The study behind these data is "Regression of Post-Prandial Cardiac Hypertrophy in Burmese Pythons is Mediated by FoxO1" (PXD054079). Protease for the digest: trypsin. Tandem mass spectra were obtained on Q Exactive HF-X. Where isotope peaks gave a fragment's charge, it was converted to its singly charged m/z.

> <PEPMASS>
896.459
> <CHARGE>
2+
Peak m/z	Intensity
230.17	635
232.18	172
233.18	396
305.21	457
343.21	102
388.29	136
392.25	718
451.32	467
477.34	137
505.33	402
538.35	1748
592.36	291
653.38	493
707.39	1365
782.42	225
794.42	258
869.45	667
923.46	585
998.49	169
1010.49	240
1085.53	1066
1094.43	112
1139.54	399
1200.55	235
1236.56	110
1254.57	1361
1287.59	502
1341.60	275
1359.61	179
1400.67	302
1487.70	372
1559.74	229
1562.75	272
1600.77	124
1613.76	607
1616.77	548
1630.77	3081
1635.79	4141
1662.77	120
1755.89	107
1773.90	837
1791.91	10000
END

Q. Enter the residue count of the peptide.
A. Length: 11 residues.

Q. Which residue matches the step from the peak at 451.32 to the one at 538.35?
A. The step is 87.03; serine (S) has residue mass 87.03 and matches it.

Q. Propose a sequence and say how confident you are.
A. [TMTpro]-SLSDSESEDSK[TMTpro]
P(correct): 0.99

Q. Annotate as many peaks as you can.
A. 451.32 y1, 538.35 y2, 653.38 y3, 782.42 y4, 869.45 y5, 998.49 y6, 1085.53 y7, 1200.55 y8, 1287.59 y9, 1400.67 y10, 392.25 b1, 505.33 b2, 592.36 b3, 707.39 b4, 794.42 b5, 923.46 b6, 1010.49 b7, 1139.54 b8, 1254.57 b9, 1341.60 b10, 1236.56 b9-H2O, 477.34 a2, 1791.91 parent, 305.21 cleaved tag

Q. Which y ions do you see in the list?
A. y1, y2, y3, y4, y5, y6, y7, y8, y9 and y10.

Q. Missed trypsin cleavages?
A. Zero.